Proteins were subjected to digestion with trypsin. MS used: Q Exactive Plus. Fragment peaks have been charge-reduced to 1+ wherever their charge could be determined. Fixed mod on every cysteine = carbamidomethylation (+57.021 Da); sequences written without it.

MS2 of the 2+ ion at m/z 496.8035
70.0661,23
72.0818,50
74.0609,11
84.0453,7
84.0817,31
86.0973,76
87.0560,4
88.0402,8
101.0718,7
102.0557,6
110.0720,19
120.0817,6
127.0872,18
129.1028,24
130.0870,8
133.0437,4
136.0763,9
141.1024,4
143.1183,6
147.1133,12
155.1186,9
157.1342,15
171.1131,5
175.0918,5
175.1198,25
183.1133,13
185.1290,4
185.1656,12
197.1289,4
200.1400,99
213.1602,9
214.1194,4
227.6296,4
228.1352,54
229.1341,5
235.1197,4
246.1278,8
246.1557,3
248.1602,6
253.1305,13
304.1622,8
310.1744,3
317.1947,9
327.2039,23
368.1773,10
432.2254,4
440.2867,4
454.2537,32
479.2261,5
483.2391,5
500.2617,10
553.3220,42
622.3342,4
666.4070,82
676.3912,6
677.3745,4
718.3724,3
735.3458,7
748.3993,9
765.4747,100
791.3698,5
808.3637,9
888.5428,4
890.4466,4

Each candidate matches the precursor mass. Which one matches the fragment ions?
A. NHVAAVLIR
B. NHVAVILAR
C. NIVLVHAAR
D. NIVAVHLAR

Choice C (NIVLVHAAR). The b and y ion matches total 1 for A, 2 for B, 11 for C and 6 for D.

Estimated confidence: near certain
Labelled peaks: 72.08 is V immonium, 86.10 is L/I immonium, 87.06 is a1, 110.07 is H immonium, 175.12 is y1, 185.17 is internal IV-CO, 200.14 is a2, 213.16 is internal IV, 227.63 is y4++, 228.14 is b2, 246.16 is y2, 310.17 is b3-NH3, 317.19 is y3, 327.20 is b3, 440.29 is b4, 454.25 is y4, 553.32 is y5, 666.41 is y6, 765.47 is y7